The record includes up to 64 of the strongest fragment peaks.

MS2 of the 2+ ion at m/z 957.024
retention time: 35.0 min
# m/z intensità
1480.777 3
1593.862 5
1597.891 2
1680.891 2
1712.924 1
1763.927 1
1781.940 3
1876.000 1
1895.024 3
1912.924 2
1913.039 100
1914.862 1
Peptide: SLDQSTQDLHKKVISTL, probability 90%
Modified residues: none
Formula: C82H141N23O29
Intensity explained: 93%
Bonds covered: 6 of 16
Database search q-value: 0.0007
Measured neutral mass: 1912.033 Da
Termini: one end was not made by the enzyme
Order taken from the database: S1-L2, Q4-V13
Peak identities: 1480.777 = b(13)+; 1593.862 = b(14)+; 1597.891 = y(14)+; 1680.891 = b(15)+; 1712.924 = y(15)+; 1763.927 = b(16)-H2O+; 1781.940 = b(16)+; 1913.039 = p+

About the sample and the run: In terms of species, the sample is from Arabidopsis thaliana. The sample was digested using chymotrypsin.